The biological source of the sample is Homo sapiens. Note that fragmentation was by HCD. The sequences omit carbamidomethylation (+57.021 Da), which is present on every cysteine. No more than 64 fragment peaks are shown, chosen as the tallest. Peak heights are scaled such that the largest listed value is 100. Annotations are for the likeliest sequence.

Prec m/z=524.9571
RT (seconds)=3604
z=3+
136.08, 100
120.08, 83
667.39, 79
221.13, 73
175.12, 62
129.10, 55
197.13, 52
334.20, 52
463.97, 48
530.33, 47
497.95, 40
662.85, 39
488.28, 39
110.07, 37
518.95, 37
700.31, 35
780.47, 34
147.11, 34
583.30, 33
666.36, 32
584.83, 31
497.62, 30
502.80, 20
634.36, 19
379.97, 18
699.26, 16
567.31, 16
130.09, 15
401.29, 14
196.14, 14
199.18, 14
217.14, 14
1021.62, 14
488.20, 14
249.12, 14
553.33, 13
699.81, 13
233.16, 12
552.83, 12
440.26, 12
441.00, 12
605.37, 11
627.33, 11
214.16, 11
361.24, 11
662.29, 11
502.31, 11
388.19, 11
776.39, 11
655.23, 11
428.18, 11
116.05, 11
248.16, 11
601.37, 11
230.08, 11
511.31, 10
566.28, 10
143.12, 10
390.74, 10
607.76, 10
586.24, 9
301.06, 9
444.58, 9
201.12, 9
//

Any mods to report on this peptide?
Yes. To report: oxidation on M4.

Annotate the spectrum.
y1 at 175.12 | y3 at 401.29 | y4 at 530.33 | y5 at 667.39 | y5²⁺ at 334.20 | y6 at 780.47 | y6²⁺ at 390.74 | y8 at 1021.62 | y8²⁺ at 511.31 | y9²⁺ at 584.83 | y10²⁺ at 666.36 | y10³⁺ at 444.58 | y8-H2O²⁺ at 502.31 | y8-NH3²⁺ at 502.80 | y9-CH4SO²⁺ at 552.83 | y10-CH4SO²⁺ at 634.36 | b3-NH3 at 388.19 | b5-H2O at 662.29 | a2 at 214.16 | precursor-H2O³⁺ at 518.95 | imm H at 110.07 | imm Y at 136.08 | y9-CH4SO²⁺ 13C at 553.33

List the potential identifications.
QLYM[+15.9949]QLLHEIIR (prob. 99%)